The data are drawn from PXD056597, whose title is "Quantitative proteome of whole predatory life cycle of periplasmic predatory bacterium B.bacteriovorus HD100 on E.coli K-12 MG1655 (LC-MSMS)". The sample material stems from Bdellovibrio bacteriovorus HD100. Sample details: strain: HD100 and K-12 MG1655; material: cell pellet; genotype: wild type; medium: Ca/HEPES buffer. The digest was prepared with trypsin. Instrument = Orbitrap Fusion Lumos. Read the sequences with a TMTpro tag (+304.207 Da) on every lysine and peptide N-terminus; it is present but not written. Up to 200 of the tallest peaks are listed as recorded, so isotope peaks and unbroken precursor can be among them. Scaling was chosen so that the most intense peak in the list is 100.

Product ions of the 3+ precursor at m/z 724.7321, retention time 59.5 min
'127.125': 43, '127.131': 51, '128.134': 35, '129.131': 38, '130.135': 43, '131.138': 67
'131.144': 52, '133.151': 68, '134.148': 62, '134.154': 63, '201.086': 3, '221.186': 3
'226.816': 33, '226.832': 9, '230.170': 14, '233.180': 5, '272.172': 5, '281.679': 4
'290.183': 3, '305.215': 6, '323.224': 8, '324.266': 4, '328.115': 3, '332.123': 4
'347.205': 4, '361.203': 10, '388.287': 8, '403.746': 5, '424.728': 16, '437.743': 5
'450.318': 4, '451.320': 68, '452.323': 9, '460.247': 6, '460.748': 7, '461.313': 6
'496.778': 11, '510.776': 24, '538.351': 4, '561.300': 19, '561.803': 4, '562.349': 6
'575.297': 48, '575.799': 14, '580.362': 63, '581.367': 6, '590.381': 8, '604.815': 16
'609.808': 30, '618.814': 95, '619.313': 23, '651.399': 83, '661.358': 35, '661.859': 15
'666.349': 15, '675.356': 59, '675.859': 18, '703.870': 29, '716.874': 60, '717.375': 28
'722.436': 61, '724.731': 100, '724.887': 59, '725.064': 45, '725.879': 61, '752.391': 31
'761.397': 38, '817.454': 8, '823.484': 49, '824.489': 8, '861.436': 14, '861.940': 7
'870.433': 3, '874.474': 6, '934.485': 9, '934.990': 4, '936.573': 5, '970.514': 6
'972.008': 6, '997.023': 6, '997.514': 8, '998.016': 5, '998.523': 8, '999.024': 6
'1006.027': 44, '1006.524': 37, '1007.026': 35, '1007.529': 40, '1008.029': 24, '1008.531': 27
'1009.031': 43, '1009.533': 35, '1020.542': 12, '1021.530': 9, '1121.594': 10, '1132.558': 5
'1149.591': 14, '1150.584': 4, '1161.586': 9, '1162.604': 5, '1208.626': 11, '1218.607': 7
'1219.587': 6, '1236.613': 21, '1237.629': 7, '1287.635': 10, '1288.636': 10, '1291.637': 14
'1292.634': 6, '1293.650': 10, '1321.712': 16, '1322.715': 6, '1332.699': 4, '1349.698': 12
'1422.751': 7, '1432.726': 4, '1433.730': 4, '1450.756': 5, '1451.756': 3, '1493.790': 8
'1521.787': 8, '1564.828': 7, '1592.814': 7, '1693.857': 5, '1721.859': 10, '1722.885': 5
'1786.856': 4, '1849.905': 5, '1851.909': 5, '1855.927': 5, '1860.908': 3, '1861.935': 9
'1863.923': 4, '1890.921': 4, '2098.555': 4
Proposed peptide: RMELGEESLTAAEK
Reliability: 99%
PTMs: only the fixed ones; Monoisotopic mass: 2171.1753 Da; Share of listed intensity explained: 66%; Bonds covered: 10 of 13; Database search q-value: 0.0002; Source protein: Efflux transporter (nolG, Q6MIU0); Residues: 416-429; Species: Bdellovibrio bacteriovorus
Fragment matches:
- 724.731: parent+++
- 618.814: b8++
- 651.399: y3+
- 133.151: reporter ion
- 451.320: y1+
- 131.138: reporter ion
- 580.362: y2+
- 134.154: reporter ion
- 134.148: reporter ion
- 722.436: y4+
- 716.874: b10-H2O++
- 675.356: b9++
- 131.144: reporter ion
- 127.131: reporter ion
- 823.484: y5+
- 575.297: b7++
- 725.064: parent+++ isotope
- 127.125: reporter ion
- 130.135: reporter ion
- 761.397: b11++
- 129.131: reporter ion
- 128.134: reporter ion
- 752.391: b11-H2O++
- 609.808: b8-H2O++
- 717.375: b10-H2O++ isotope
- 510.776: b6++
- 619.313: b8++ isotope
- 1236.613: b8+
- 675.859: b9++ isotope
- 1321.712: a9+
- 666.349: b9-H2O++
- 1149.591: b7+
- 575.799: b7++ isotope
- 861.436: b13++
- 1020.542: b6+
- 1349.698: b9+
- 1208.626: a8+
- 361.203: b3++
- 1721.859: b13+
- 1121.594: a7+
- 452.323: y1+ isotope
- 817.454: b4-NH3+
- 824.489: y5+ isotope
- 1521.787: b11+
- 1493.790: a11+
- 1422.751: a10+
- 1592.814: b12+
- 861.940: b13++ isotope
- 1564.828: a12+
- 1218.607: b8-H2O+
- 562.349: y2-H2O+
- 1322.715: a9+ isotope
- 874.474: b5-NH3+
- 305.215: cleaved tag
- 1219.587: b8-NH3+
- 581.367: y2+ isotope
- 461.313: b1+
- 1693.857: y13-H2O+
- 1450.756: b10+
- 1132.558: b7-NH3+
- 936.573: y6+
- 437.743: b5-NH3++
- 281.679: y2-H2O++
- 1150.584: b7+ isotope
- 201.086: internal AE
- 1451.756: b10+ isotope